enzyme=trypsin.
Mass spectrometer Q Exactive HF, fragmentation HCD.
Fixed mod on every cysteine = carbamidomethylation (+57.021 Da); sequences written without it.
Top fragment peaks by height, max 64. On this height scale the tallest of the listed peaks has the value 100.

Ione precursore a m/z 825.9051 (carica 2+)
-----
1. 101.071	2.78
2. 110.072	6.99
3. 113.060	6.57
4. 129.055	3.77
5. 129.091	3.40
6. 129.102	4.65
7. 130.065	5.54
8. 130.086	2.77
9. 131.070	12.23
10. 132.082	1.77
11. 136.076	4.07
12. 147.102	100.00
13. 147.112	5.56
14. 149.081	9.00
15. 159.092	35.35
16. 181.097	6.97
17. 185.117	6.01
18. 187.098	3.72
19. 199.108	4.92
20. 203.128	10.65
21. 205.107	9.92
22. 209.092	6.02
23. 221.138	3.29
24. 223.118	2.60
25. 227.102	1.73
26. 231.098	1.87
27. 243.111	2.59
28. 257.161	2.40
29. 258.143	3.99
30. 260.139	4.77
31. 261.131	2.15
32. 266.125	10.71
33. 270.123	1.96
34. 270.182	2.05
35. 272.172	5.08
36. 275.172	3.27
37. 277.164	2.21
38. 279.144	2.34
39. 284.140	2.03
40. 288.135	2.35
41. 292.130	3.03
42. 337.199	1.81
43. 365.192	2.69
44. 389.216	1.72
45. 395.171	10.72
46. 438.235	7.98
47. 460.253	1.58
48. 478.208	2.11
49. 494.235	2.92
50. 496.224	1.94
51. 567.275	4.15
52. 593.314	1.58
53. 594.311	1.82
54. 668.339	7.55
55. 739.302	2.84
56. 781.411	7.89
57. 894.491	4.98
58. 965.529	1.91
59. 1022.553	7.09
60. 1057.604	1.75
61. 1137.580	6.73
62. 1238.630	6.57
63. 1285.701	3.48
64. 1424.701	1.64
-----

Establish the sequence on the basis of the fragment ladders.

The precursor, m/z 825.9051 with charge state 2+, has neutral mass 1649.796 Da.

From the C-terminus, the y series, with water plus one proton (19.018) as its origin:
y1 147.112: +128.094 = K
y2 275.172: +128.060 = Q
y3 438.235: +163.063 = Y
y4 567.275: +129.040 = E
y6 781.411: +214.136 = perhaps L/I + T (order unknown)
y7 894.491: +113.080 = L/I
y8 965.529: +71.038 = A
y9 1022.553: +57.024 = G
y10 1137.580: +115.027 = D
y11 1238.630: +101.050 = T
y12 1424.701: +186.071 = W
Delta (MH+ - last y): 226.10 = perhaps E + P (order unknown)

These steps get as far as {226.10}WTDGAL{214.136}EYQK, leaving the gaps open. Each L may be isoleucine.

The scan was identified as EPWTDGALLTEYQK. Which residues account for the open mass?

Gap 226.10 -> EP (226.095)
Gap 214.136 -> LT (214.132)
Total: 1649.794 Da calculated, 1649.796 Da from the precursor.

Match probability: 0.99
Peaks accounted for: 147.11 -> y1 +K; 275.17 -> y2 +Q; 438.24 -> y3 +Y; 567.28 -> y4 +E; 781.41 -> y6 +LT; 894.49 -> y7 +L; 965.53 -> y8 +A; 1022.55 -> y9 +G; 1137.58 -> y10 +D; 1238.63 -> y11 +T; 1424.70 -> y12 +W; 227.10 -> b2 +EP; 129.10 -> y1-H2O; 130.09 -> y1-NH3; 257.16 -> y2-H2O; 258.14 -> y2-NH3; 209.09 -> b2-H2O; 395.17 -> b3-H2O; 496.22 -> b4-H2O; 739.30 -> b7-H2O; 199.11 -> a2; 101.07 -> Q immonium; 136.08 -> Y immonium; 159.09 -> W immonium
Apparently also in the isolation window: AGHVEVVAALLEAGANK, 2+, precursor 824.96. Ions: 266.13 -> b3; 365.19 -> b4; 389.22 -> y4; 460.25 -> y5; 494.24 -> b5